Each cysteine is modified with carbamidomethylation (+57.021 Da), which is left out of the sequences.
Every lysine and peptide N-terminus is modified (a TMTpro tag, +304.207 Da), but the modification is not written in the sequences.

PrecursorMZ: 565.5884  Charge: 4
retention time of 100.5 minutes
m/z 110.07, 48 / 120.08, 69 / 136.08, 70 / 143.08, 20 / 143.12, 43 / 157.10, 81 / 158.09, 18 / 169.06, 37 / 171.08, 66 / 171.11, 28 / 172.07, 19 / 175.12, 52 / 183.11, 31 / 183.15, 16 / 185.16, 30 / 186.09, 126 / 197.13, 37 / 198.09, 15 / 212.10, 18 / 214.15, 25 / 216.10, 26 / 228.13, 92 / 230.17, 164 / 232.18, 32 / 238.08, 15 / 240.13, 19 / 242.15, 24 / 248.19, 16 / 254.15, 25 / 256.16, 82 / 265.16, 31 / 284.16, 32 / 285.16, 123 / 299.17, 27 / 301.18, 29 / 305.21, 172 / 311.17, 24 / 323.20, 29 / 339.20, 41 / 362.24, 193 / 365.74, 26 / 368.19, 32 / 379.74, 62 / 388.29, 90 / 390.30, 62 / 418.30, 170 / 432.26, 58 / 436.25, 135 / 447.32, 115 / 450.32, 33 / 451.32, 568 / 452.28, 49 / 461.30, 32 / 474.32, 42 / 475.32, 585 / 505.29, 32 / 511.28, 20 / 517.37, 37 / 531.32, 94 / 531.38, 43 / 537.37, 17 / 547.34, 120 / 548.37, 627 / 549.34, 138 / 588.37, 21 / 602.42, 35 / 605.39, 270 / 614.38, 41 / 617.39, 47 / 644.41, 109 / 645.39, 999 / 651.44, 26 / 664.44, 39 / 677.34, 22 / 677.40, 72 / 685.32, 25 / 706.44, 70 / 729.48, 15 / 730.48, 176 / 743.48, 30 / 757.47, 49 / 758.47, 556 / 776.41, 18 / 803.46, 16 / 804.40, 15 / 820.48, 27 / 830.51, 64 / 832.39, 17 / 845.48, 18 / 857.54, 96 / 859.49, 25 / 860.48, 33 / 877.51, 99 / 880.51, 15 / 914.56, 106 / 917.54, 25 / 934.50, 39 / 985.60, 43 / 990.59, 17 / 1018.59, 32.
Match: GIP(ox)GIVGAVGQIGNTGPK (prob. 75%)
Observed mass: 2258.324 Da
Ion assignments:
143.08	internal-P(ox)G-CO
143.12	internal-GI-CO
157.10	internal-VG
158.09	internal-GQ-CO
171.08	internal-P(ox)G
171.11	internal-GI
172.07	internal-GN
186.09	internal-GQ
198.09	internal-NT-H2O
214.15	internal-QI-CO
216.10	internal-NT
228.13	internal-VGA
242.15	internal-QI
284.16	internal-IP(ox)G
285.16	internal-VGQ
299.17	internal-GQI
305.21	whole tag
362.24	b_1
447.32	a_2
451.32	y_1
475.32	b_2
511.28	internal-P(ox)GIVGA
548.37	y_2
588.37	b_3
605.39	y_3
617.39	a_4
645.39	b_4
706.44	y_4
730.48	a_5
758.47	b_5
803.46	y_5-NH3
820.48	y_5
857.54	b_6
859.49	y_6-H2O
860.48	y_6-NH3
877.51	y_6
914.56	b_7
985.60	b_8
990.59	y_7

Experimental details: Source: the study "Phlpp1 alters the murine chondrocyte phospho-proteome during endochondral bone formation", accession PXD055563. Taxonomy: Mus musculus. Conditions of this sample: material: chondrocytes; extract: total protein (unenriched); fraction: 06. The protease used was trypsin. Data acquired on Orbitrap Fusion Lumos.